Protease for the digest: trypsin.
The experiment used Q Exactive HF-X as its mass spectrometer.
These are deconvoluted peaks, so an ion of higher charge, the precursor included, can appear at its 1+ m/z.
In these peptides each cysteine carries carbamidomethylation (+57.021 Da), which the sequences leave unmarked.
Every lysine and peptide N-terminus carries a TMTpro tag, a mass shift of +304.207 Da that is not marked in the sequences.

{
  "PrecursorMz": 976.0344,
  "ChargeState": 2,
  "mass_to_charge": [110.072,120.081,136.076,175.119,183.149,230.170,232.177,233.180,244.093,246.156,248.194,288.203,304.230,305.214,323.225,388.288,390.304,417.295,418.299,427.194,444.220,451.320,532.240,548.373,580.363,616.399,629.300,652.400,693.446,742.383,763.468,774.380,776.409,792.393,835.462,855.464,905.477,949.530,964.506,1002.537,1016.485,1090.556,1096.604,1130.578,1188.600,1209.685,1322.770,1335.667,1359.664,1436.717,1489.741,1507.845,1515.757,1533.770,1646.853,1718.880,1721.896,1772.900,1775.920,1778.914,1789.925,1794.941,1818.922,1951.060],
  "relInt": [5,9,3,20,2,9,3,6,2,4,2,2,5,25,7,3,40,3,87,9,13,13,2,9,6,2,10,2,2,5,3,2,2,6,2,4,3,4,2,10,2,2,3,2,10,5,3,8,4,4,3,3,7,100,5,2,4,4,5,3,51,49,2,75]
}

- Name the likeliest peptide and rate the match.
  LPTFGEFLIGQPGDR (0.99)

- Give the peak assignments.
  y1 = 175.119, y4 = 444.220, y6 = 629.300, y7 = 742.383, y8 = 855.464, y9 = 1002.537, y11 = 1188.600, y12 = 1335.667, y13 = 1436.717, y14 = 1533.770, b1 = 418.299, b3 = 616.399, b4 = 763.468, b6 = 949.530, b7 = 1096.604, b8 = 1209.685, b9 = 1322.770, b11 = 1507.845, y4-NH3 = 427.194, y14-H2O = 1515.757, a1 = 390.304, prec = 1951.060, int(PTFGE) = 532.240, imm F = 120.081, intact tag = 305.214

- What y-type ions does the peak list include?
  y1, y4, y6, y7, y8, y9, y11, y12, y13 and y14.

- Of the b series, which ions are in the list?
  b1, b3, b4, b6, b7, b8, b9 and b11.

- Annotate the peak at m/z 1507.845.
  The ion at m/z 1507.845 is b11, corresponding to the first 11 residues (LPTFGEFLIGQ), charge 1+.

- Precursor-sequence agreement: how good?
  We calculate m/z 976.0341, so the error is +0.4 ppm.